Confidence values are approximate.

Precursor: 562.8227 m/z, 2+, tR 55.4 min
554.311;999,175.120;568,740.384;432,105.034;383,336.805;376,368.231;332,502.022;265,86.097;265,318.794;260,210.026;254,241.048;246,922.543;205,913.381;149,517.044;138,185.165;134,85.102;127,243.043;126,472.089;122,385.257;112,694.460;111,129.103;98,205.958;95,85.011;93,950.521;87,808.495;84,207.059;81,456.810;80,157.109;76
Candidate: RC(cam)NPIVPLR
How sure: 0.98
Molecular formula: C48H85N17O12S | Intensity explained: 49% | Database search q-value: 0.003 | Observed mass: 1123.631 Da
Identified fragments: y1+ 175.120, y3+ 385.257, y6+ 694.460, y7+ 808.495, b6+ 740.384, b8+ 950.521, y1-H2O+ 157.109, y3-NH3+ 368.231, parent-NH3++ 554.311, L/I immonium 86.097

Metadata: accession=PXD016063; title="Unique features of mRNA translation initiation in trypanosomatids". Species in the dataset: Leishmania tarentolae and Trypanosoma cruzi strain CL Brener. Proteins were subjected to digestion with trypsin. Instrument = Q Exactive.